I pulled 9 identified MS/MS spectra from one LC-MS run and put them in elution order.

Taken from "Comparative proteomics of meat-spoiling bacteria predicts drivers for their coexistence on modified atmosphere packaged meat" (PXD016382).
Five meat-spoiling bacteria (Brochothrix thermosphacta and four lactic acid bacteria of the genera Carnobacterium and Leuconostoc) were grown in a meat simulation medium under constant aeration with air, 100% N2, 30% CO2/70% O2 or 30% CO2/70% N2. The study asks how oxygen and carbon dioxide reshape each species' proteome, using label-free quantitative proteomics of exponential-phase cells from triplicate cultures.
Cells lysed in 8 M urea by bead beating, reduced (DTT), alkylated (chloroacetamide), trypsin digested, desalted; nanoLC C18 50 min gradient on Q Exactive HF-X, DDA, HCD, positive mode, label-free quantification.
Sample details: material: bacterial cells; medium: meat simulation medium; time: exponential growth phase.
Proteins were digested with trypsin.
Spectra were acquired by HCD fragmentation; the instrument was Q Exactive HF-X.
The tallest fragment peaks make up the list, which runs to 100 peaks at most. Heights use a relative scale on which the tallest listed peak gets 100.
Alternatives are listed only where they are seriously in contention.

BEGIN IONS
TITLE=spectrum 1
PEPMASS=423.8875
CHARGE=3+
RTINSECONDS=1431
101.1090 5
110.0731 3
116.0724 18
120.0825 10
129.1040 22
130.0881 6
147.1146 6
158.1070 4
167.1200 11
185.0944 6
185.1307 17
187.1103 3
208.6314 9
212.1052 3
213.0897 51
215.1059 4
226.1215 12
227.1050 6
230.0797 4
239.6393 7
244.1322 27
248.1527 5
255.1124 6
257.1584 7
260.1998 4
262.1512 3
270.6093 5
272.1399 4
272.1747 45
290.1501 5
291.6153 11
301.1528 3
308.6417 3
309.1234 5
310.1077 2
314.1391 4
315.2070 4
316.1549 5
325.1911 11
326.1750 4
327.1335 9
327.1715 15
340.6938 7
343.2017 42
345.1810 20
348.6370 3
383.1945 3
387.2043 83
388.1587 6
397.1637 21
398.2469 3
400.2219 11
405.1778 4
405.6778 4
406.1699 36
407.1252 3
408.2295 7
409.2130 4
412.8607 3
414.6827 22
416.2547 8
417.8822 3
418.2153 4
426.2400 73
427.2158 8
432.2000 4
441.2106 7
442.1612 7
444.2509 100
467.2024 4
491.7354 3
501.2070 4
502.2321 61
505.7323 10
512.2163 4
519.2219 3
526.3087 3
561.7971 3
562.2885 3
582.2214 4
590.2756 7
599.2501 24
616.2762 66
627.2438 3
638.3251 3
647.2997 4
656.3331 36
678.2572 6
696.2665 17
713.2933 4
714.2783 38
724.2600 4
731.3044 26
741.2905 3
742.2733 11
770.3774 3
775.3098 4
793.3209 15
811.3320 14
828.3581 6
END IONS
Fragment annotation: y1 +K 147.1146 | y2 +I 260.1998 | y4 +HE 526.3087 | y6²⁺ +GP 340.6938 | y10²⁺ 561.7971 | b5 590.2756 | b6 +G 647.2997 | b8²⁺ +PH 441.2106 | b9²⁺ +E 505.7323 | y1-H2O 129.1040 | y1-NH3 130.0881 | b8-H2O²⁺ 432.2000 | precursor-H2O³⁺ 417.8822 | precursor-NH3³⁺ 418.2153 | imm K 101.1090 | imm H 110.0731 | imm F 120.0825
Top candidate: FNRGDGPHEIK
Certainty: probable
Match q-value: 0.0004
Probable co-eluting peptide: KDVTPDNDDRP/3 at m/z 424.54, with y1 116.0724 | b2 244.1322 | y2 272.1747 | b3 343.2017 | y3 387.2043 | b4 444.2509 | y4 502.2321 | y5 616.2762 | b6 656.3331 | y6 731.3044 | b7 770.3774 | y7 828.3581

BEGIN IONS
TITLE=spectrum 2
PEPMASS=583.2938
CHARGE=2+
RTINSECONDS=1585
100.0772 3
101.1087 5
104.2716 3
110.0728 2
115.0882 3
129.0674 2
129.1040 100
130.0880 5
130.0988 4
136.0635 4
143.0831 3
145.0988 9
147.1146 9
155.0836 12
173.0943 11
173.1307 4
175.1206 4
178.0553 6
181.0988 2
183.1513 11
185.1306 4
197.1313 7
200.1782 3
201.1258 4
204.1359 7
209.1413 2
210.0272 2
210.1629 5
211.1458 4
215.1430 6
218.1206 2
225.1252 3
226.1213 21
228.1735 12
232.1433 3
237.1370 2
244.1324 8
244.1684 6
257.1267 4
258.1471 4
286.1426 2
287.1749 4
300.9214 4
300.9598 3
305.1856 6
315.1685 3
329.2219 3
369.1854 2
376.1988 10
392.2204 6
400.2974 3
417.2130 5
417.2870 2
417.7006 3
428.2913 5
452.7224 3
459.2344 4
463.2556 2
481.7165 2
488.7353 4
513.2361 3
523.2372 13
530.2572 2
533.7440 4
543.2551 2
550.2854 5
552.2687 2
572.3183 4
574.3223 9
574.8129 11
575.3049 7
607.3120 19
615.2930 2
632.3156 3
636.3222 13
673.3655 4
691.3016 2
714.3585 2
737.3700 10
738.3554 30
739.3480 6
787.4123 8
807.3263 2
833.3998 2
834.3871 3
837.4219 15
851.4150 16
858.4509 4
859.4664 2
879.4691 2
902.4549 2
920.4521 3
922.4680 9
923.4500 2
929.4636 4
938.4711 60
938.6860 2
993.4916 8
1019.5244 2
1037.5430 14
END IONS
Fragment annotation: y1 +R 175.1206 | y2 +G 232.1433 | y4 +GS 376.1988 | y5 +M(+15.99) 523.2372 | y6 +L 636.3222 | y7 +T 737.3700 | y7²⁺ 369.1854 | y8 +N 851.4150 | y10 +AA 993.4916 | b2 +AT 173.0943 | b3 +A 244.1324 | b4 +A 315.1685 | y5-CH4SO 459.2344 | y6-CH4SO 572.3183 | y8-CH4SO 787.4123 | y8-H2O 833.3998 | y8-NH3 834.3871 | y8-NH3²⁺ 417.7006 | y9-CH4SO 858.4509 | y9-H2O²⁺ 452.7224 | y10-NH3²⁺ 488.7353 | b2-H2O 155.0836 | b3-H2O 226.1213 | b6-NH3 513.2361 | a2 145.0988 | a4 287.1749 | int(AAN) 257.1267
Top candidate: ATAANTLM(+15.99)GSGR
Certainty: confident
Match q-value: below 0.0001
Probable co-eluting peptide: KVTVMGSASTGK/2 at m/z 583.32, with y1 147.1146 | y2 204.1359 | b2 228.1735 | y3 305.1856 | b3 329.2219 | y4 392.2204 | b4 428.2913 | y5 463.2556 | y7 607.3120 | y8 738.3554 | y9 837.4219 | y10 938.4711 | y11 1037.5430

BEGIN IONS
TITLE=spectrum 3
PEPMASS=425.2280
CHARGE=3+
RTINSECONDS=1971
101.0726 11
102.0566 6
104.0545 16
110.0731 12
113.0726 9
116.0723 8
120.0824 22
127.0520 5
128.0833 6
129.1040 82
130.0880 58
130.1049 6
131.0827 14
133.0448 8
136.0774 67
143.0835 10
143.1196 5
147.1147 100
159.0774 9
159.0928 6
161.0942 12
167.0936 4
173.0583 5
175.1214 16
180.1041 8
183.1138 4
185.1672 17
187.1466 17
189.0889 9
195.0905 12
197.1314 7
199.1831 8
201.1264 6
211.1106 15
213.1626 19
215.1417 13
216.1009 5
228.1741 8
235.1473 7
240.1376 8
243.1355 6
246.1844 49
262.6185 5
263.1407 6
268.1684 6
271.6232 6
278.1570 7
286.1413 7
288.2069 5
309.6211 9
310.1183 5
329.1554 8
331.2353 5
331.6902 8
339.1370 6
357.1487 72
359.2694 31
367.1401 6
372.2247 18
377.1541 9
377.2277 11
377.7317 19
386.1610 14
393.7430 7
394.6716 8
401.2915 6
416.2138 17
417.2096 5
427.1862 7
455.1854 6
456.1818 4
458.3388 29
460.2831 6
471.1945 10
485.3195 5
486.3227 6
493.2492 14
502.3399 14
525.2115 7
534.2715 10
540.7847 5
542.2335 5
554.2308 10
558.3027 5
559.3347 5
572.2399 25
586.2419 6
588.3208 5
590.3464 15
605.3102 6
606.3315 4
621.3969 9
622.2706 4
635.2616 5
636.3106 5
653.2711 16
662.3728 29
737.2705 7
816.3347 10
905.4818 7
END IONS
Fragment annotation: y1 +K 147.1147 | y2 +V 246.1844 | y3 +I 359.2694 | y4 +V 458.3388 | y10²⁺ 558.3027 | b2 +GT 159.0774 | b3 +G 216.1009 | b6 +HGD 525.2115 | b7 +Q 653.2711 | b8 +Y 816.3347 | y1-H2O 129.1040 | y1-NH3 130.0880 | y2-H2O 228.1741 | b7-H2O 635.2616 | a2 131.0827 | int(HGD) 310.1183 | int(GHGD) 367.1401 | imm Q 101.0726 | imm H 110.0731 | imm Y 136.0774
Top candidate: GTGHGDQYVIVK
Certainty: confident
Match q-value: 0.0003

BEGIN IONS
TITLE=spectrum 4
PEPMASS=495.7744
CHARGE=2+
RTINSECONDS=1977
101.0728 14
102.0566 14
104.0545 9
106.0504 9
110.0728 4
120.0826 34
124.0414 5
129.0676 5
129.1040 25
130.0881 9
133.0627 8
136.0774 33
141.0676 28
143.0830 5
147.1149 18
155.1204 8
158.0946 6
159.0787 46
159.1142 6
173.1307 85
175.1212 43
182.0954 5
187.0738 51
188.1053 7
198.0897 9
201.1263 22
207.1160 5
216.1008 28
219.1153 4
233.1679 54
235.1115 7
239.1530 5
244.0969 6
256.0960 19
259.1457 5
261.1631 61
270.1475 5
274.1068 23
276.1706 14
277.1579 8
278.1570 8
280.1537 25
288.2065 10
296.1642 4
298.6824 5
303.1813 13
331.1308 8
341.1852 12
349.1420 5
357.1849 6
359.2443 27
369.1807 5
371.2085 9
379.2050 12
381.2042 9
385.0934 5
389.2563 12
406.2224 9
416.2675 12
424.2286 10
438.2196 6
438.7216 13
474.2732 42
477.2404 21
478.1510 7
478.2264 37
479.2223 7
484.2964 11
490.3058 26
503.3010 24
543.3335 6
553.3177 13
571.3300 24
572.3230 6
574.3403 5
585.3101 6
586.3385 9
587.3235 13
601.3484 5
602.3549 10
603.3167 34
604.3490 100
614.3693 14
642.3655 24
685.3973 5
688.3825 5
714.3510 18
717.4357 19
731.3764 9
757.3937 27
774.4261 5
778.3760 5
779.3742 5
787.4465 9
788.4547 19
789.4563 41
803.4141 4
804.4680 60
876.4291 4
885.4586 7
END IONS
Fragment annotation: y1 +R 175.1212 | y2 +T 276.1706 | y3 +I 389.2563 | y4 +T 490.3058 | y5 +N 604.3490 | y6 +I 717.4357 | y7 +S 804.4680 | b2 +GE 187.0738 | b3 +S 274.1068 | y1-NH3 158.0946 | y2-NH3 259.1457 | y5-H2O 586.3385 | y5-NH3 587.3235 | y7-NH3 787.4465 | b3-H2O 256.0960 | b4-H2O 369.1807 | a2 159.0787 | imm E 102.0566
Top candidate: GESINTITR
Certainty: probable
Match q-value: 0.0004
Probable co-eluting peptide: VRDLSADQEDAIR/3 at m/z 496.59, with y2 288.2065 | y3 359.2443 | b3 371.2085 | y4 474.2732 | b4 484.2964 | b5 571.3300 | y5 603.3167 | b6 642.3655 | y6 731.3764 | b7 757.3937 | b8 885.4586

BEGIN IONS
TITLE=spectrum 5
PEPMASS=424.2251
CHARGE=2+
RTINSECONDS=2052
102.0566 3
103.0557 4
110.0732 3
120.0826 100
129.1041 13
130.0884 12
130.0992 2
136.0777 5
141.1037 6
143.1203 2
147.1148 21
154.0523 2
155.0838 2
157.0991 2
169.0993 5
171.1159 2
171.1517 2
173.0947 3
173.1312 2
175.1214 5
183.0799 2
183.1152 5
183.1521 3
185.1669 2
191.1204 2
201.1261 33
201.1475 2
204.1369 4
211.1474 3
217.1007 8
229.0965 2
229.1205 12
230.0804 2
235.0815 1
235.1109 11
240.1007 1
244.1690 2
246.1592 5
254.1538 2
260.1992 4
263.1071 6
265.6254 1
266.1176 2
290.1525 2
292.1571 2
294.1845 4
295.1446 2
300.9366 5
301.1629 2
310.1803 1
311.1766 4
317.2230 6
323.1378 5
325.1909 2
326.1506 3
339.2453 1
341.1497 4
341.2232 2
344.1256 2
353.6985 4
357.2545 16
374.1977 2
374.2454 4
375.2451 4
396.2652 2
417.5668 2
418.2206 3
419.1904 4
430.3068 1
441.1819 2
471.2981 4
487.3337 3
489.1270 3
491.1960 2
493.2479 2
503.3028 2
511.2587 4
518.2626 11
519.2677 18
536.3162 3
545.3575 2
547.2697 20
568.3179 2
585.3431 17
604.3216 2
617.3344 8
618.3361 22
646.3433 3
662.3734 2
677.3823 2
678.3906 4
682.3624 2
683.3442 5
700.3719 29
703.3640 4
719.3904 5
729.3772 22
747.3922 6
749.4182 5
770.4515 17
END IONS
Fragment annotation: y1 +K 147.1148 | y2 +L 260.1992 | y3 +P 357.2545 | y4 +N 471.2981 | y5 +N 585.3431 | y6 +D 700.3719 | b2 +FD 263.1071 | b4 +NN 491.1960 | y1-H2O 129.1041 | y1-NH3 130.0884 | y3-H2O 339.2453 | y5-NH3 568.3179 | y6-H2O 682.3624 | y6-NH3 683.3442 | a2 235.1109 | int(NPL) 325.1909 | int(NNP) 326.1506 | int(DNN) 344.1256 | int(DNNP) 441.1819 | imm F 120.0826
Top candidate: FDNNPLK
Certainty: confident
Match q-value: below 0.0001

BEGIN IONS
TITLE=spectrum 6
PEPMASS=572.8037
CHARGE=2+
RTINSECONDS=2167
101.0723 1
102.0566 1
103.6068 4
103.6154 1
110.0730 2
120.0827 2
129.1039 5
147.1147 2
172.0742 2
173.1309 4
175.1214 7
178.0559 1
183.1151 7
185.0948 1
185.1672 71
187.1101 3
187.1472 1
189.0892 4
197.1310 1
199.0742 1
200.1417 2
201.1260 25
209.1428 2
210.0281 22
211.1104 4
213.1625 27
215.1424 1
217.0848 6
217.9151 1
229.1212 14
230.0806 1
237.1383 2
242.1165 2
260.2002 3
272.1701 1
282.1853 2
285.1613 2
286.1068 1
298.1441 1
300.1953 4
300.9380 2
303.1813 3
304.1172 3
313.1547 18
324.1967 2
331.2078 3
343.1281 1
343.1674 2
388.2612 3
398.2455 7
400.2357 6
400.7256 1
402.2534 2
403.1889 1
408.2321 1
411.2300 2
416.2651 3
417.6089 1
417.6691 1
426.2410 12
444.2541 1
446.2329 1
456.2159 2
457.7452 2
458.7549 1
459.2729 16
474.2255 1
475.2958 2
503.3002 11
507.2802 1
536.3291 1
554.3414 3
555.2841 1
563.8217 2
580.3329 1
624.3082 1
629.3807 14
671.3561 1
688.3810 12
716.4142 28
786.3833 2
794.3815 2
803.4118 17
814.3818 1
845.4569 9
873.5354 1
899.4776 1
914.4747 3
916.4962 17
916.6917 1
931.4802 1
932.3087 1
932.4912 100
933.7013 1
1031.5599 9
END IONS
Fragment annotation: y1 +R 175.1214 | y2 +Q 303.1813 | y3 +L 416.2651 | y4 +S 503.3002 | y6 +NA 688.3810 | y7 +D 803.4118 | y8 +L 916.4962 | y8²⁺ 458.7549 | b2 +EV 229.1212 | y6-NH3 671.3561 | y7-NH3 786.3833 | y8-NH3 899.4776 | b2-H2O 211.1104 | b3-H2O 324.1967 | b6-H2O 624.3082 | a1 102.0566 | a2 201.1260 | int(LDN) 343.1674 | imm Q 101.0723
Top candidate: EVLDNASLQR
Certainty: probable
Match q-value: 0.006

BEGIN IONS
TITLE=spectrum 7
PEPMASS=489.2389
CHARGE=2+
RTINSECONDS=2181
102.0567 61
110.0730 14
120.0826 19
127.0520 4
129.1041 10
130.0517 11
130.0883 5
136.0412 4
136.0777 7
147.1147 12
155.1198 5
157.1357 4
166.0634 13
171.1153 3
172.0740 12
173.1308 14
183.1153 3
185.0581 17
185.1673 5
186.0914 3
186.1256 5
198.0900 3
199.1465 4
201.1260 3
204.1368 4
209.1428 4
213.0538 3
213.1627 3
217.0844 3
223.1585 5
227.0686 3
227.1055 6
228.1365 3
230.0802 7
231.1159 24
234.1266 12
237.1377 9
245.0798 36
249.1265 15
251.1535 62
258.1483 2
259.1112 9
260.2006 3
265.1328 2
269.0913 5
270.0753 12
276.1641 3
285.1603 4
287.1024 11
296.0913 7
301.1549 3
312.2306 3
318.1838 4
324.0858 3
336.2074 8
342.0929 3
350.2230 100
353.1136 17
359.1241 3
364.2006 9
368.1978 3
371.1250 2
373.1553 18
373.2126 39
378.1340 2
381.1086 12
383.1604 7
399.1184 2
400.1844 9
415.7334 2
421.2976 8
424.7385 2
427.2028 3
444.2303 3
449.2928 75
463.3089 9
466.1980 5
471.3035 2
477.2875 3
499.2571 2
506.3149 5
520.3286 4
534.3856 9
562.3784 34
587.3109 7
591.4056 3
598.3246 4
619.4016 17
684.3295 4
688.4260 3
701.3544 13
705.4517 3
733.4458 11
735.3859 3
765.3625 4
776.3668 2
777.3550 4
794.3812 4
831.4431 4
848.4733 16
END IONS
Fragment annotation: y1 +K 147.1147 | y3 +PE 373.2126 | y5 +VD 587.3109 | y6 +N 701.3544 | y1-NH3 130.0883 | y2-H2O 258.1483 | y6-NH3 684.3295 | b2-H2O 259.1112 | b3-H2O 373.1553 | a1 102.0567 | a2 249.1265 | imm F 120.0826
Top candidate: EFNVDPEK
Certainty: probable
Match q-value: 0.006

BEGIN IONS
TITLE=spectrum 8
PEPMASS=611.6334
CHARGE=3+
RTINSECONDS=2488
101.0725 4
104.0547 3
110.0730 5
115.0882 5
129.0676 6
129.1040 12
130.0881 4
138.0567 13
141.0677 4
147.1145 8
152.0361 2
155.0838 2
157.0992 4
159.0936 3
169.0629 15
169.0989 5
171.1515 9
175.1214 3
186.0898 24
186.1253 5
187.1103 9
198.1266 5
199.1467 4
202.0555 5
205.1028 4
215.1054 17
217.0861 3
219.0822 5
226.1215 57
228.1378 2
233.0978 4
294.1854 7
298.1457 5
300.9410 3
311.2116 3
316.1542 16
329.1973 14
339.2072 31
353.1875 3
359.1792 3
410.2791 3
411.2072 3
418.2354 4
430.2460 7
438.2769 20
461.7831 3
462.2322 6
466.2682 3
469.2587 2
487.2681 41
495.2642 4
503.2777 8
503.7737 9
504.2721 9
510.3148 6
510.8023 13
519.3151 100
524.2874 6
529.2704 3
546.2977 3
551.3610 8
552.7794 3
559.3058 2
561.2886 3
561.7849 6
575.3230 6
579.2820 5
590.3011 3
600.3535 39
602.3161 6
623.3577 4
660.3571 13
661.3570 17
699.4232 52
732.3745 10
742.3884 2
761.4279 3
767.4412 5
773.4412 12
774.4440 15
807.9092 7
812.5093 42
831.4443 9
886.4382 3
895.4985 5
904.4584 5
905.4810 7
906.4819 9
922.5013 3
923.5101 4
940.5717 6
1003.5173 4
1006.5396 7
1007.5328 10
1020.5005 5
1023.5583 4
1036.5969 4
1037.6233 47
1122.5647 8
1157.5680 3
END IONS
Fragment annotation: y1 +R 175.1214 | y4 +SAE 462.2322 | y5 +L 575.3230 | y7 +SV 761.4279 | y10 +GSD 1020.5005 | y11 +H 1157.5680 | y11²⁺ 579.2820 | y14²⁺ +NIV 742.3884 | y14³⁺ 495.2642 | y15²⁺ +M 807.9092 | b2 +AM(+15.99) 219.0822 | b2-CH4SO 155.0838 | precursor-CH4SO³⁺ 590.3011 | imm M 104.0547 | imm H 110.0730
Top candidate: AM(+15.99)MNIVHGSDSVLSAER
Certainty: probable
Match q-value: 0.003
Probable co-eluting peptide: GQPQIVIGTPGR/2 at m/z 611.86, with b2 186.0898 | y3 329.1973 | y4 430.2460 | y5 487.2681 | b5 524.2874 | y6 600.3535 | b6 623.3577 | y7 699.4232 | y8 812.5093 | y9 940.5717 | y10 1037.6233

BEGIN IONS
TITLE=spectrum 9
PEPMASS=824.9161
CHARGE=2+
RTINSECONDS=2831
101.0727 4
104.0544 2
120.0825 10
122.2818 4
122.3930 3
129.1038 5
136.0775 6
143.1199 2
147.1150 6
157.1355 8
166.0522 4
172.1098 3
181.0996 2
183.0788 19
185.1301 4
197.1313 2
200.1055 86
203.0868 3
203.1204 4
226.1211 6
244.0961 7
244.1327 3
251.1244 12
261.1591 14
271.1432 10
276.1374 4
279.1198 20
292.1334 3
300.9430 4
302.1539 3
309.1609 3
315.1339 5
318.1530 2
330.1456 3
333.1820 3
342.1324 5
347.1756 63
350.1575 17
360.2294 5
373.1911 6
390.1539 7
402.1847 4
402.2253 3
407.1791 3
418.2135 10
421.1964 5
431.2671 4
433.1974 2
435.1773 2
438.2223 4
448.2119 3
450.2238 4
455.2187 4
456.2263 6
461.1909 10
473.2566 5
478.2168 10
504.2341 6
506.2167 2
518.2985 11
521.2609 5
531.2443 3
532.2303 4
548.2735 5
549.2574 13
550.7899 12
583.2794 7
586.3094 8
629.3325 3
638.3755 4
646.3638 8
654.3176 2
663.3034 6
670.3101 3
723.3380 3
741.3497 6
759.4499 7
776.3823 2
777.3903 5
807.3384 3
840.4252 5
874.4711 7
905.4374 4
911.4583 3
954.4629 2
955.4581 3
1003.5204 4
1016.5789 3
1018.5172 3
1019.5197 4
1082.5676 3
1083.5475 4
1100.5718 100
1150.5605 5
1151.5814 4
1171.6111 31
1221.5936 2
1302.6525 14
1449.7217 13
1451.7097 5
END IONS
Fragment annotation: y1 +K 147.1150 | y2 +N 261.1591 | y3 +V 360.2294 | y4 +A 431.2671 | y5 +S 518.2985 | y6 +Q 646.3638 | y7 +I 759.4499 | y8 +D 874.4711 | y9 +E 1003.5204 | y10 +P 1100.5718 | y10²⁺ 550.7899 | y11 +A 1171.6111 | y11²⁺ 586.3094 | y12 +M 1302.6525 | y13 +F 1449.7217 | b2 +AQ 200.1055 | b3 +F 347.1756 | b4 +M 478.2168 | b5 +A 549.2574 | y1-H2O 129.1038 | y2-NH3 244.1327 | y6-NH3 629.3325 | y10-H2O 1082.5676 | y10-NH3 1083.5475 | b2-NH3 183.0788 | b3-NH3 330.1456 | b4-NH3 461.1909 | b5-H2O 531.2443 | b5-NH3 532.2303 | a2 172.1098 | a4 450.2238 | a5 521.2609 | int(MA) 203.0868 | int(FM-CO) 251.1244 | int(QF) 276.1374 | int(FM) 279.1198 | int(PED) 342.1324 | int(FMA) 350.1575 | int(QFM) 407.1791 | int(PEDI) 455.2187 | int(PEDIQ) 583.2794 | int(PEDIQS) 670.3101 | imm Q 101.0727 | imm M 104.0544 | imm F 120.0825
Top candidate: AQFMAPEDIQSAVNK
Certainty: confident
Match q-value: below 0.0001
Probable co-eluting peptide: AIDQAMIELDGTENK/2 at m/z 824.41, with b2 185.1301 | y5 548.2735 | y6 663.3034 | y8 905.4374 | y9 1018.5172